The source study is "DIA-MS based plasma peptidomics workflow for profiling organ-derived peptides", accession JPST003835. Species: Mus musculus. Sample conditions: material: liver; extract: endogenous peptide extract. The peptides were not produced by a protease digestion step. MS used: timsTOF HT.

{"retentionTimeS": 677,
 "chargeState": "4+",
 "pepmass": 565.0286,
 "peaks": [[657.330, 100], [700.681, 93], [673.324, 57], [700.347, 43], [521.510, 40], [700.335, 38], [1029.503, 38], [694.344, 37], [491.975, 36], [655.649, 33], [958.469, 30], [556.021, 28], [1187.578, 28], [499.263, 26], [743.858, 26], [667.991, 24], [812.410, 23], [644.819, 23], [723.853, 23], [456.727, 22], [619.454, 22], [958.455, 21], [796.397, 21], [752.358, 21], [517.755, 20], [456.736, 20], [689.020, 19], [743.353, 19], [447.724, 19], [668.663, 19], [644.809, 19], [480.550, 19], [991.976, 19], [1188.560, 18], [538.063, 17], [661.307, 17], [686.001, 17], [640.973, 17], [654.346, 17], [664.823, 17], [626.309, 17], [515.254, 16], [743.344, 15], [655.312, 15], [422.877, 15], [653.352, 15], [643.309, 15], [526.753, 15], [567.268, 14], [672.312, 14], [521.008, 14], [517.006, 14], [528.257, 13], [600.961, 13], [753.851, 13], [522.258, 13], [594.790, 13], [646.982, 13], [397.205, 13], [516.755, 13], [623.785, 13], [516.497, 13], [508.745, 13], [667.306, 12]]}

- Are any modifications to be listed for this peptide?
  The answer is no.

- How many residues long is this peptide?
  22 residues.

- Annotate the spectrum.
  - 958.47: y7
- 1029.50: y8
- 515.25: y8^2
- 1187.58: y10
- 644.81: y11^2
- 673.32: y12^2
- 723.85: y13^2
- 752.36: y14^2
- 667.99: y19^3
- 700.35: y20^3
- 499.26: b5
- 657.33: b7
- 456.73: b10^2
- 743.35: y14-H2O^2
- 743.86: y14-NH3^2
- 397.21: b9-H2O^2
- 447.72: b10-H2O^2
- 526.75: b12-H2O^2
- 700.68: y20^3 iso1

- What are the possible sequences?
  {"SAPRSTGPGTGTGTAYDRKDYV": 0.99}